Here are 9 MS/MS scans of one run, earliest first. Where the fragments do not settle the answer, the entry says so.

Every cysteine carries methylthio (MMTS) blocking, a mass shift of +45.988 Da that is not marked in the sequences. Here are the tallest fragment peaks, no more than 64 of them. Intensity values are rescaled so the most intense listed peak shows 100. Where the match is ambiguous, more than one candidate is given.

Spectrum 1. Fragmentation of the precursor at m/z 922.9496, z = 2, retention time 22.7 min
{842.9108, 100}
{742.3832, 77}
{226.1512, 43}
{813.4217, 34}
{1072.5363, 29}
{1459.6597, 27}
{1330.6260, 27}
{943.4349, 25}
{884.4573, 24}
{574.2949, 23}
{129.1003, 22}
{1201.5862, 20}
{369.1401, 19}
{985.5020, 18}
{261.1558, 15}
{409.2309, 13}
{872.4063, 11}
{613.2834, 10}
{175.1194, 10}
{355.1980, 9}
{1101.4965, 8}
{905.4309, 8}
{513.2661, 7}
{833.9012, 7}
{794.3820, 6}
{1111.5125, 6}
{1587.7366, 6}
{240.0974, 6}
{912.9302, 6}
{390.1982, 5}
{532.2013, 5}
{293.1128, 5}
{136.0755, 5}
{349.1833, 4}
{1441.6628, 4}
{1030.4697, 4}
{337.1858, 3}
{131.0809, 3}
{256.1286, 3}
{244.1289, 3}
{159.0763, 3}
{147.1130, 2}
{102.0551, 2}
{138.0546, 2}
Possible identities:
1. SAPKEEESTAAPAPQSSR via the M+2 peak	0.99
Monoisotopic mass: 1841.8755 Da
Share of listed intensity explained: 70%
Source protein: Eukaryotic translation initiation factor 4B (EIF4B, A0A8V0ZQ22)
Measured neutral mass: 1843.885 Da (M+2 peak)
Residues the ladder does not order: S1-A2, P12-A13, P14-Q15
Marked peaks: 175.1194 is y1 +R, 349.1833 is y3 +SS, 574.2949 is y5 +PQ, 742.3832 is y7 +PA, 813.4217 is y8 +A, 884.4573 is y9 +A, 985.5020 is y10 +T, 1072.5363 is y11 +S, 1201.5862 is y12 +E, 1330.6260 is y13 +E, 1459.6597 is y14 +E, 794.3820 is y15(2+) +K, 842.9108 is y16(2+) +P, 159.0763 is b2 +SA, 256.1286 is b3 +P, 513.2661 is b5 +KE, 1030.4697 is b10, 1101.4965 is b11 +A, 1441.6628 is y14-H2O, 833.9012 is y16-H2O(2+), 131.0809 is a2, 912.9302 is parent-H2O(2+), 244.1289 is internal TAA, 337.1858 is internal APAP, 355.1980 is internal PKE, 613.2834 is internal PKEEE, 102.0551 is immonium E

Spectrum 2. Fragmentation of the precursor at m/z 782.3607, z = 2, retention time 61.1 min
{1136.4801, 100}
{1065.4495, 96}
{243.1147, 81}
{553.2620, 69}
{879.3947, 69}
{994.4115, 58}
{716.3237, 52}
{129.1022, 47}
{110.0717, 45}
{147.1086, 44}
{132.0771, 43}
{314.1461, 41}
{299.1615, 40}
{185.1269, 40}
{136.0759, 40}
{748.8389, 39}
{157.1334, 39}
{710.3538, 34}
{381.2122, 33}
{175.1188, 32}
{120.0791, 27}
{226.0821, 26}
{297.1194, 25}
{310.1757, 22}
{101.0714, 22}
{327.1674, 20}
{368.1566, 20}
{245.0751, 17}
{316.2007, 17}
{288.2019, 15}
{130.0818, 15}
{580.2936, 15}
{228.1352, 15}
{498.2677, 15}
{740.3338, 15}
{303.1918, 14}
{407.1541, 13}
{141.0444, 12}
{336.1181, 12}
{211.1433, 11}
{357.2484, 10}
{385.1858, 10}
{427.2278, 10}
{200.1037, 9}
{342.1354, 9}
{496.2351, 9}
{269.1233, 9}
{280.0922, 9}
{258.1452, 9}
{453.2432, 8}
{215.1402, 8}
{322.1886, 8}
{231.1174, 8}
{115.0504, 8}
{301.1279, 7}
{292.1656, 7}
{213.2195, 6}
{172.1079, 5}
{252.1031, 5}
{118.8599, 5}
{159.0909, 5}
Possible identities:
1. LANQAADYYGDAYK via the M+1 peak	0.99
Monoisotopic mass: 1561.7049 Da
Share of listed intensity explained: 52%
Source protein: Programmed cell death 6-interacting protein (PDCD6IP, Q5ZJ70)
Measured neutral mass: 1562.707 Da (M+1 peak)
Residues the ladder does not order: L1-A2, N3-Q4, Y13-K14
Marked peaks: 310.1757 is y2 +YK, 381.2122 is y3 +A, 496.2351 is y4 +D, 553.2620 is y5 +G, 716.3237 is y6 +Y, 879.3947 is y7 +Y, 994.4115 is y8 +D, 1065.4495 is y9 +A, 1136.4801 is y10 +A, 185.1269 is b2 +LA, 427.2278 is b4 +NQ, 498.2677 is b5 +A, 129.1022 is y1-H2O, 292.1656 is y2-H2O, 157.1334 is a2, 172.1079 is internal QA-CO, 200.1037 is internal QA, 314.1461 is internal ANQ, 336.1181 is internal YGD, 407.1541 is internal YGDA, 101.0714 is immonium Q, 136.0759 is immonium Y

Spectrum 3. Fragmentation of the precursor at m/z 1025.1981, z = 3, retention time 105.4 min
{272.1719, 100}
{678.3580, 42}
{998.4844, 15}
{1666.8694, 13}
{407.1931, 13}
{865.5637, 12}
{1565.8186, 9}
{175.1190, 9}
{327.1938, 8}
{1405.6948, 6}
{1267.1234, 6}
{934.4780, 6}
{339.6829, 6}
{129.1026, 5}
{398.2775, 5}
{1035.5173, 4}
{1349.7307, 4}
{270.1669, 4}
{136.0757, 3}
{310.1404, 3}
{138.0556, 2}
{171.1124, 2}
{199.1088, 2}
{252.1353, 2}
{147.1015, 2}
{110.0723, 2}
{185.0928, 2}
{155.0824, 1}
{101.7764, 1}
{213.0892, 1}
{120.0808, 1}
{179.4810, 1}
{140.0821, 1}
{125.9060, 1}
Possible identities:
1. GVLGVLGLRPGGGTDTDTPTATTNAAPPPDPR via the M+2 peak	0.90
Monoisotopic mass: 3070.5683 Da
Share of listed intensity explained: 89%
Source protein: FERM domain containing kindlin 3 (FERMT3, A0A8V0X5F9)
Measured neutral mass: 3072.572 Da (M+2 peak)
Residues the ladder does not order: G1-L6, G7-R9, P10-G12, G13-D15, T16-D17, P19-T22, N24-A26, P27-D30
Marked peaks: 175.1190 is y1 +R, 272.1719 is y2 +P, 678.3580 is y6, 339.6829 is y6(2+), 934.4780 is y9 +NAA, 1035.5173 is y10 +T, 1405.6948 is y14, 998.4844 is y20(2+), 1267.1234 is y26(2+), 865.5637 is b9, 1349.7307 is b15, 1565.8186 is b17 +TD, 1666.8694 is b18 +T, 129.1026 is a2, 155.0824 is internal PG, 171.1124 is internal LG, 185.0928 is internal PD-CO, 199.1088 is internal TP, 213.0892 is internal PD, 310.1404 is internal PPD, 407.1931 is internal PPPD

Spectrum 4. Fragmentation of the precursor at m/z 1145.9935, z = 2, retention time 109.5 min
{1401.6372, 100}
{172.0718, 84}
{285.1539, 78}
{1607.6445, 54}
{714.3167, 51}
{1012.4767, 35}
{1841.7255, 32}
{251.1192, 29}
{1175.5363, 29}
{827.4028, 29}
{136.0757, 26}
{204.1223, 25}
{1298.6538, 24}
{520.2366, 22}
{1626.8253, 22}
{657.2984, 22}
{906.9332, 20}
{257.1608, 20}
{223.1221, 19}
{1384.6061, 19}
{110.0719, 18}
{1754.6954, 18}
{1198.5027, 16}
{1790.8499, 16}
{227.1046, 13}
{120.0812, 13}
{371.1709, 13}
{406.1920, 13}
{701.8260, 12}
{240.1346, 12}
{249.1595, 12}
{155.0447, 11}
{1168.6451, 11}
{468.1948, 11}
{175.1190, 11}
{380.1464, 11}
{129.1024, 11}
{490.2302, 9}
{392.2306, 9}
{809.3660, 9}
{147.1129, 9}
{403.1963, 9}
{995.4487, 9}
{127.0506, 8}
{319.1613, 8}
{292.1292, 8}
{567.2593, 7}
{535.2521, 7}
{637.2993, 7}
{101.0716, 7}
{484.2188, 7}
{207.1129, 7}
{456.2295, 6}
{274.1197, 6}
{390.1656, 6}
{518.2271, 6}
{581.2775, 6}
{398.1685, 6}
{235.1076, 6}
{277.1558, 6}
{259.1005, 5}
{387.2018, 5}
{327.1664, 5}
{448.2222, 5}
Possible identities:
1. GNLYSFGCPEYGQLGHNSDGK via the M+2 peak	0.99
Monoisotopic mass: 2287.9627 Da
Share of listed intensity explained: 70%
Measured neutral mass: 2289.972 Da (M+2 peak)
Residues the ladder does not order: G1-N2, G7-C8, P9-E10, G12-Q13, D19-G20
Marked peaks: 147.1129 is y1 +K, 319.1613 is y3 +DG, 406.1920 is y4 +S, 520.2366 is y5 +N, 657.2984 is y6 +H, 714.3167 is y7 +G, 827.4028 is y8 +L, 1012.4767 is y10 +GQ, 1175.5363 is y11 +Y, 1401.6372 is y13 +PE, 1607.6445 is y15 +GC, 1754.6954 is y16 +F, 1841.7255 is y17 +S, 172.0718 is b2 +GN, 285.1539 is b3 +L, 448.2222 is b4 +Y, 535.2521 is b5 +S, 129.1024 is y1-H2O, 995.4487 is y10-NH3, 1384.6061 is y13-NH3, 155.0447 is b2-NH3, 518.2271 is b5-NH3, 257.1608 is a3, 207.1129 is internal SF-CO, 227.1046 is internal PE, 235.1076 is internal SF, 249.1595 is internal LY-CO, 274.1197 is internal SFG-H2O, 277.1558 is internal LY, 292.1292 is internal SFG, 390.1656 is internal PEY, 398.1685 is internal YSF, 101.0716 is immonium Q, 110.0719 is immonium H, 120.0812 is immonium F, 136.0757 is immonium Y

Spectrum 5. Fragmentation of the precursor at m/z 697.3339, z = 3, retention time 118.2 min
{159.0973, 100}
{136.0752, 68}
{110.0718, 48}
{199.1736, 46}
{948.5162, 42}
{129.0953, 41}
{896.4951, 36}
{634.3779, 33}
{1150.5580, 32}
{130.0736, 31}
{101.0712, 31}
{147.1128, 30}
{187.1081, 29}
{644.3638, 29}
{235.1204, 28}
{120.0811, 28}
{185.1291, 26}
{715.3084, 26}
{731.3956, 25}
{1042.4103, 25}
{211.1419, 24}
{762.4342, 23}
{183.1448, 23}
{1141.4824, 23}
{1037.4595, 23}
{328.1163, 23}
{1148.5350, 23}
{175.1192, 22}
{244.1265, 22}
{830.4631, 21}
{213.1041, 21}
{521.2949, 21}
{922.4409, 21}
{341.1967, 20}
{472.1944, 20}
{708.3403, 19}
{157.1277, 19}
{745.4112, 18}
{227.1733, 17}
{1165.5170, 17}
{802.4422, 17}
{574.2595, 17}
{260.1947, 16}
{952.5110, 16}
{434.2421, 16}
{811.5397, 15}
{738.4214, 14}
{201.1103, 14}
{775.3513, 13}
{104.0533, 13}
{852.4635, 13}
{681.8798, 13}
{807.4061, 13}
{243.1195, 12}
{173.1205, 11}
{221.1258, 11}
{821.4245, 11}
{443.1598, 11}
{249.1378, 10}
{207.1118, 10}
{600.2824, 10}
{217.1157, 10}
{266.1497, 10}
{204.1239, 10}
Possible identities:
1. KDPAGMDPDDVWQLSSSLK via the M+1 peak	0.99
Monoisotopic mass: 2087.9834 Da
Share of listed intensity explained: 26%
Source protein: Signal peptidase complex subunit 2 (NEU3, A0A8V0XAM8)
Measured neutral mass: 2088.980 Da (M+1 peak)
Residues the ladder does not order: K1-D2, P3-G5, P8-D10
Marked peaks: 147.1128 is y1 +K, 260.1947 is y2 +L, 521.2949 is y5 +SSS, 634.3779 is y6 +L, 762.4342 is y7 +Q, 948.5162 is y8 +W, 244.1265 is b2 +KD, 235.1204 is b5(2+) +PAG, 600.2824 is b6 +M, 715.3084 is b7 +D, 1042.4103 is b10 +PDD, 1141.4824 is b11 +V, 745.4112 is y7-NH3, 328.1163 is internal DPD, 101.0712 is immonium Q, 104.0533 is immonium M

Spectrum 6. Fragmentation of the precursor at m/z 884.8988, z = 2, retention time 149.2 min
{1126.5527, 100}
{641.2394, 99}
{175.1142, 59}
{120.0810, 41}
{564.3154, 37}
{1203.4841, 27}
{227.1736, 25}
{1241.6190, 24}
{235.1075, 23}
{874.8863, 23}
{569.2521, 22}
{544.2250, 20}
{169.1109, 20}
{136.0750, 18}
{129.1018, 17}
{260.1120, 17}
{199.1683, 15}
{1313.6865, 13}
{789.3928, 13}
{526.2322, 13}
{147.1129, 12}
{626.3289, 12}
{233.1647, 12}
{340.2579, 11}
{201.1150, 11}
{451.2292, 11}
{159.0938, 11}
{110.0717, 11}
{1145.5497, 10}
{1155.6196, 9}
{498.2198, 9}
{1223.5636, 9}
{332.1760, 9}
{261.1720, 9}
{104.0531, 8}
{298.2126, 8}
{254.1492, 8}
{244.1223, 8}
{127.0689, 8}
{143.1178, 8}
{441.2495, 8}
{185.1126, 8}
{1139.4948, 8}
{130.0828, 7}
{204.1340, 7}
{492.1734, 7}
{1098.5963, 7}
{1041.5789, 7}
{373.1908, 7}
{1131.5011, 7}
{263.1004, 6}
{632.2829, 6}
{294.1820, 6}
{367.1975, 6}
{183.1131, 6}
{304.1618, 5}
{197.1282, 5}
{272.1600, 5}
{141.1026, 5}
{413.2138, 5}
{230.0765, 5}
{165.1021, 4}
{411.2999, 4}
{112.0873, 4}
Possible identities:
1. DFNDMNEIYGQFFK via the M+1 peak	0.90
Monoisotopic mass: 1766.7610 Da
Share of listed intensity explained: 18%
Source protein: Reactive intermediate imine deaminase A homolog (RIDA, A0A8V0YE93)
Measured neutral mass: 1767.783 Da (M+1 peak)
Residues the ladder does not order: D1-F2, N3-D4, M5-I8, G10-Q11
Marked peaks: 147.1129 is y1 +K, 294.1820 is y2 +F, 441.2495 is y3 +F, 626.3289 is y5 +GQ, 789.3928 is y6 +Y, 263.1004 is b2 +DF, 492.1734 is b4 +ND, 129.1018 is y1-H2O, 235.1075 is a2, 104.0531 is immonium M, 120.0810 is immonium F, 136.0750 is immonium Y

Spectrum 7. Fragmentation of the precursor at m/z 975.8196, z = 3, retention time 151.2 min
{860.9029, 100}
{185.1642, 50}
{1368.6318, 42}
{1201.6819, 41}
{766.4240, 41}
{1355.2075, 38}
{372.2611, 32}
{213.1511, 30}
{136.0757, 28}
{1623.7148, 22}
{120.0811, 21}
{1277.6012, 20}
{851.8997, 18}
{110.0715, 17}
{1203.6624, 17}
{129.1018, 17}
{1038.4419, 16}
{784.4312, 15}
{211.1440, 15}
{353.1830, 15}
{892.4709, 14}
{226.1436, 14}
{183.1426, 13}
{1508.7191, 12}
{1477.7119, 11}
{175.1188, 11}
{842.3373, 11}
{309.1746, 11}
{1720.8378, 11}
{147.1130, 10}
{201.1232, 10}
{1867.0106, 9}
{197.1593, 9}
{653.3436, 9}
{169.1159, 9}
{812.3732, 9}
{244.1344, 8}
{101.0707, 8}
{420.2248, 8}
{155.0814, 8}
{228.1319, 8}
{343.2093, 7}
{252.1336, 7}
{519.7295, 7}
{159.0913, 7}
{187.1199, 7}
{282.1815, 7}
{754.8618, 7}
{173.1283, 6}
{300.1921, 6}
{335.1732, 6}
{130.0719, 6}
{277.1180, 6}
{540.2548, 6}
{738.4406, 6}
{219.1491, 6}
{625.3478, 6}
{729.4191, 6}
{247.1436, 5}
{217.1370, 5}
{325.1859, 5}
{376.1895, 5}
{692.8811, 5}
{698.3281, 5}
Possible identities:
1. EPPPHLLPPPGAPPGTPSCYWMLVAPR via the M+2 peak	0.60
Measured neutral mass: 2924.437 Da (M+2 peak)
Marked peaks: 175.1188 is y1 +R, 343.2093 is y3 +AP, 1368.6318 is y11, 812.3732 is y14(2+) +PGT, 860.9029 is y15(2+) +P, 784.4312 is b7, 1203.6624 is b12, 851.8997 is y15-H2O(2+), 540.2548 is b5-H2O, 653.3436 is b6-H2O, 766.4240 is b7-H2O, 252.1336 is internal PPG, 353.1830 is internal PPGT, 420.2248 is internal PPPGA, 110.0715 is immonium H, 136.0757 is immonium Y, 159.0913 is immonium W

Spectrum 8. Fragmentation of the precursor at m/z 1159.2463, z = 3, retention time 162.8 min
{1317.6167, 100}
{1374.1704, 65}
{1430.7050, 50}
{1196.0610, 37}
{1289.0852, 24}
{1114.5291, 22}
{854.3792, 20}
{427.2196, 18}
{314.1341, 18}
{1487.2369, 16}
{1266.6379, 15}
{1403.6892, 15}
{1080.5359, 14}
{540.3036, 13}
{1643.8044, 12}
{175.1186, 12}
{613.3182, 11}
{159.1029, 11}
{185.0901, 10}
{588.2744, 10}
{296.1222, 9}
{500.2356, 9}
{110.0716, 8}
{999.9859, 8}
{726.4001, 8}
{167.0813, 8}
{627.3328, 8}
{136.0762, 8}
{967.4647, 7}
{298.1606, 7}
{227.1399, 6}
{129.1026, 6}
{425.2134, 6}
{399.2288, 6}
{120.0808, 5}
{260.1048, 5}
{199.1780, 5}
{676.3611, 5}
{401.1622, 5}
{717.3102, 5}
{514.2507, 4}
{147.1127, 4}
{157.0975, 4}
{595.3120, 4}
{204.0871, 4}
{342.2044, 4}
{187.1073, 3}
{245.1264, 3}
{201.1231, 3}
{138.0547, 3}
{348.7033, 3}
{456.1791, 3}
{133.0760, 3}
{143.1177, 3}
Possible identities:
1. VSPSEIILGWYATGHDITEHSVLIHEYYSR via the M+3 peak	0.99
Monoisotopic mass: 3471.7099 Da
Share of listed intensity explained: 82%
Source protein: Eukaryotic translation initiation factor 3 subunit F (EIF3F, A0A8V0ZBR5)
Measured neutral mass: 3474.717 Da (M+3 peak)
Residues the ladder does not order: V1-S2, P3-E5, G9-W10, A12-G14, H15-E19, S21-V22, Y28-S29
Marked peaks: 175.1186 is y1 +R, 425.2134 is y3 +YS, 588.2744 is y4 +Y, 717.3102 is y5 +E, 854.3792 is y6 +H, 967.4647 is y7 +I, 1080.5359 is y8 +L, 1266.6379 is y10 +SV, 1403.6892 is y11 +H, 999.9859 is y16(2+), 1114.5291 is y19(2+) +ATG, 1196.0610 is y20(2+) +Y, 1317.6167 is y22(2+) +GW, 1374.1704 is y23(2+) +L, 1430.7050 is y24(2+) +I, 1487.2369 is y25(2+) +I, 1643.8044 is y28(2+) +PSE, 187.1073 is b2 +VS, 500.2356 is b5 +PSE, 613.3182 is b6 +I, 726.4001 is b7 +I, 245.1264 is y2-NH3, 595.3120 is b6-H2O, 157.0975 is internal SP-CO, 167.0813 is internal SP-H2O, 185.0901 is internal SP, 296.1222 is internal PSE-H2O, 314.1341 is internal PSE, 401.1622 is internal SPSE, 427.2196 is internal PSEI, 540.3036 is internal PSEII, 110.0716 is immonium H, 136.0762 is immonium Y

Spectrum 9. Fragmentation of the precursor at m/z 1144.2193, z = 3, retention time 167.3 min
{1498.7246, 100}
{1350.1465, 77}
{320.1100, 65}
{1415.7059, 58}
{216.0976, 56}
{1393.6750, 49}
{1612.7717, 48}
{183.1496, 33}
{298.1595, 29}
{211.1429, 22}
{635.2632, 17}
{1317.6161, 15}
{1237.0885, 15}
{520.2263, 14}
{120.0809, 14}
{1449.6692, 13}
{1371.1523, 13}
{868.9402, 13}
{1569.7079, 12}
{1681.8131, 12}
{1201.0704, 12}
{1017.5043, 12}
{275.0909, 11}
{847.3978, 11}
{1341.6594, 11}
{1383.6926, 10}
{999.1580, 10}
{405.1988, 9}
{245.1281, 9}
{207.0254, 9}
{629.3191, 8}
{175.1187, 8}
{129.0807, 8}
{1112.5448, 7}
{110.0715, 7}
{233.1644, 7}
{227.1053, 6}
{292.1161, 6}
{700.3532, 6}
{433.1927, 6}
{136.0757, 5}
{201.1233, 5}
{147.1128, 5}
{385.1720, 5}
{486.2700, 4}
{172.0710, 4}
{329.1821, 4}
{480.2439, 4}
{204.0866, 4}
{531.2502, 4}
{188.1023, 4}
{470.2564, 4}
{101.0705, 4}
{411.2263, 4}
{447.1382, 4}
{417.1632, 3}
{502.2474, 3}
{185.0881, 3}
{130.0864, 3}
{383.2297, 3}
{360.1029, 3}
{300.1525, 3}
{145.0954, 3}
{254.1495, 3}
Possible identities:
1. CGLLPISPEALSLGEVAYHDYHGILVDDEEK via the M+2 peak	0.90
Monoisotopic mass: 3427.6316 Da
Share of listed intensity explained: 54%
Measured neutral mass: 3429.636 Da (M+2 peak)
Residues the ladder does not order: C1-G2, P5-I6, P8-E9, A10-Y18, H19-D20, Y21-H22, G23-I24, L25-V26
Marked peaks: 147.1128 is y1 +K, 405.1988 is y3 +EE, 520.2263 is y4 +D, 635.2632 is y5 +D, 847.3978 is y7 +LV, 1017.5043 is y9 +GI, 1317.6161 is y11 +YH, 1569.7079 is y13 +HD, 1237.0885 is y22(2+), 1350.1465 is y24(2+) +PE, 1393.6750 is y25(2+) +S, 1498.7246 is y27(2+) +PI, 207.0254 is b2 +CG, 320.1100 is b3 +L, 433.1927 is b4 +L, 130.0864 is y1-NH3, 292.1161 is a3, 183.1496 is internal LP-CO, 201.1233 is internal IS, 211.1429 is internal LP, 300.1525 is internal LGE, 360.1029 is internal DDE, 385.1720 is internal SPEA, 411.2263 is internal PEAL, 110.0715 is immonium H, 136.0757 is immonium Y

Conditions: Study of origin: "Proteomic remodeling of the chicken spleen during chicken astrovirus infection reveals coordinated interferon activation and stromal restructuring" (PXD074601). The sample originates from Gallus gallus. Conditions of this sample: strain: specific-pathogen-free White Leghorn; material: spleen; time: 4 days post-infection. Cleaved with trypsin. Source instrument: Q Exactive.